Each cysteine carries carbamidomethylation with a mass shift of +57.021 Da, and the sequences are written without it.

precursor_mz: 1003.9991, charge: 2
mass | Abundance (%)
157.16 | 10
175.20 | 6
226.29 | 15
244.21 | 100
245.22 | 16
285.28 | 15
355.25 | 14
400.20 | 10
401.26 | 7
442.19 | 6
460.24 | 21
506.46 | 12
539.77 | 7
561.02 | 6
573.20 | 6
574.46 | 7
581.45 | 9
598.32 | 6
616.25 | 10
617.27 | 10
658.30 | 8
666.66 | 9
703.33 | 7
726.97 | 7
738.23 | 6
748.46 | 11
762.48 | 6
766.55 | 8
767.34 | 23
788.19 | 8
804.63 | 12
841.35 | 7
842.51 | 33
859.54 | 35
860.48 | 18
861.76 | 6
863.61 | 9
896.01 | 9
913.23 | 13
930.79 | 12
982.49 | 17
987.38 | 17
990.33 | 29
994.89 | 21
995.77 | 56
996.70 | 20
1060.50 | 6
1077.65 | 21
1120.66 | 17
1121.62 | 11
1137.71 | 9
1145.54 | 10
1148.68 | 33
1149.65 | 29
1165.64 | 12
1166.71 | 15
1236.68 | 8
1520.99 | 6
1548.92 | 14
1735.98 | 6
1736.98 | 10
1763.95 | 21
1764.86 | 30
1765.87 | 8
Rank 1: RKPPTAN(-nh3)NSQAPSTNSEPK - low, 40%; RKPPTANN(-nh3)SQAPSTNSEPK - very low, 15%; another sequence or form - low, 45%
Peaks accounted for (best match): 226.29 is y2-H2O | 244.21 is y2 | 285.28 is b2 | 355.25 is y3-H2O | 442.19 is y4-H2O | 460.24 is y4 | 574.46 is y5 | 658.30 is y6-NH3 | 748.46 is b7 | 762.48 is y7 | 804.63 is y16-H2O^2 | 842.51 is y8-NH3 | 859.54 is y8 | 860.48 is y8 M+1 | 994.89 is parent-H2O^2 | 1060.50 is b10-NH3 | 1077.65 is b10 | 1120.66 is a11 | 1145.54 is y11 | 1148.68 is b11 | 1149.65 is b11 M+1 | 1735.98 is a17 | 1763.95 is b17

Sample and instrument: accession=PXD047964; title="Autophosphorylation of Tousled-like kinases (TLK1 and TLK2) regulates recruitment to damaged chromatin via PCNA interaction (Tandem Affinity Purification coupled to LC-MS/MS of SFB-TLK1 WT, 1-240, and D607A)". The biological source of the sample is Homo sapiens. The sample: strain: HEK293T; material: cells; treatment: tandem affinity purification with SFB-TLK1 bait; extract: streptavidin and S-protein affinity purified complexes. Proteins were cut into peptides with trypsin. Run on Orbitrap Fusion Lumos. Expect fragment mass errors of up to 0.5 m/z.